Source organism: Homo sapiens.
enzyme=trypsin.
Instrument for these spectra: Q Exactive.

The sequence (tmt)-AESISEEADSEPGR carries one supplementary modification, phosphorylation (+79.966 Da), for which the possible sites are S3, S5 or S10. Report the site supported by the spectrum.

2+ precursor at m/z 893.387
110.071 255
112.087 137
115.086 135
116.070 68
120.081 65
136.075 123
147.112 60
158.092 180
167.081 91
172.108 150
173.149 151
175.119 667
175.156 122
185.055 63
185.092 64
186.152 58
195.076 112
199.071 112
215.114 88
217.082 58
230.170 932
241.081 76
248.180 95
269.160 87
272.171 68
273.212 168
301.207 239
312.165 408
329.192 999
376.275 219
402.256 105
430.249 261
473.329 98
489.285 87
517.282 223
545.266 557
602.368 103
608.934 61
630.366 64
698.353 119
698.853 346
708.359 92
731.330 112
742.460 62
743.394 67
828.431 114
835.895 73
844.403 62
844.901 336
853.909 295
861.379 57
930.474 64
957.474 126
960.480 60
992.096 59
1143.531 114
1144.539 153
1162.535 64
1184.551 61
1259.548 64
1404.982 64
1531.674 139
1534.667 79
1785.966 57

So it is S5: (tmt)-AESIS(ph)EEADSEPGR. When tested against b3+ at 517.282 and b4+ at 630.366, the placement at S5 holds and the placement at S3 does not. S5, not S10, is consistent with y5+ at 545.266 and y7+ at 731.330.

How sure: 99%
Peak identities: y3+ (329.192); cleaved tag (230.170); y1+ (175.119); y5+ (545.266); y3-NH3+ (312.165); b2+ (430.249); b1+ (301.207); b3+ (517.282); y1-NH3+ (158.092); a1+ (273.212); b9-H3PO4+ isotope (1144.539); imm R-NH3 (112.087); b7-H3PO4+ (957.474); b9-H3PO4+ (1143.531); b6-H3PO4+ (828.431); internal-ES-H2O (199.071); y7+ (731.330); a2+ (402.256); a4+ (602.368); y2-NH3+ (215.114); a3+ (489.285); b4+ (630.366); precursor-H3PO4++ (844.403); internal-ES (217.082)